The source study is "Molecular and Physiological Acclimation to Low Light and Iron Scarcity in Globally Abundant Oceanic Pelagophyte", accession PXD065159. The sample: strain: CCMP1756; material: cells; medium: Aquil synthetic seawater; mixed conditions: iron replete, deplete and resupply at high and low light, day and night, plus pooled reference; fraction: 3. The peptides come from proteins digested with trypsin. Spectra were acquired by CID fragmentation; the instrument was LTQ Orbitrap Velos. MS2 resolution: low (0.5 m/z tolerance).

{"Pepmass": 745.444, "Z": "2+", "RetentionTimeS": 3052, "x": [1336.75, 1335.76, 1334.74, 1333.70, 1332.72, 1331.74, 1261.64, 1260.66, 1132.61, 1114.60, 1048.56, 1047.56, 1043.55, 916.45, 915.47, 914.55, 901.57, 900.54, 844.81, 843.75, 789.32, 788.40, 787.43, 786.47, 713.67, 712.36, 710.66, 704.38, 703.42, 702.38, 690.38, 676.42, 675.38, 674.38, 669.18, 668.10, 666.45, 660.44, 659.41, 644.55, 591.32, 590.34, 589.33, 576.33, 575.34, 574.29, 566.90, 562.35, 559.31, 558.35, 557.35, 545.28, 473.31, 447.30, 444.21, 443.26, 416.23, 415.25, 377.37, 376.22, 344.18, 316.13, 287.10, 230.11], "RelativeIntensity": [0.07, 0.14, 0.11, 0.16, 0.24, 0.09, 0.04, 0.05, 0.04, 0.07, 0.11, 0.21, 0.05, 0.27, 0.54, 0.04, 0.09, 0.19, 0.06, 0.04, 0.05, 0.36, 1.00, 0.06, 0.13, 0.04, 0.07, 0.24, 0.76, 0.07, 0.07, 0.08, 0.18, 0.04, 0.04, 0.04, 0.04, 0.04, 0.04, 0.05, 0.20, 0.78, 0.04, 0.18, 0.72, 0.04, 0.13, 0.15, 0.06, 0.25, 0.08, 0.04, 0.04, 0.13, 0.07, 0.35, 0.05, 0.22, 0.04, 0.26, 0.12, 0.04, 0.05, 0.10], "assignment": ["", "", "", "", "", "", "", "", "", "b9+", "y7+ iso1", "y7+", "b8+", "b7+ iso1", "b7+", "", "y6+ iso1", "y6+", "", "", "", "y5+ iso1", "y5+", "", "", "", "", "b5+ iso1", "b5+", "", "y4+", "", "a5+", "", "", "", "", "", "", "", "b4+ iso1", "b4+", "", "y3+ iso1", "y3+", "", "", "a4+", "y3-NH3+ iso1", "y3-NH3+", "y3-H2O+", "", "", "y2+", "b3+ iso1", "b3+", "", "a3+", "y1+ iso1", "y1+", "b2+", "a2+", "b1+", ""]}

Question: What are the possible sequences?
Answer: [TMT6plex]-GGVFLPDQAK[TMT6plex], near certain, 99%

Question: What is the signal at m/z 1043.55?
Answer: m/z 1043.55 is assigned as b8+, that is, the first 8 residues (GGVFLPDQ), charge 1+.

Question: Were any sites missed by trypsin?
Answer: None were missed.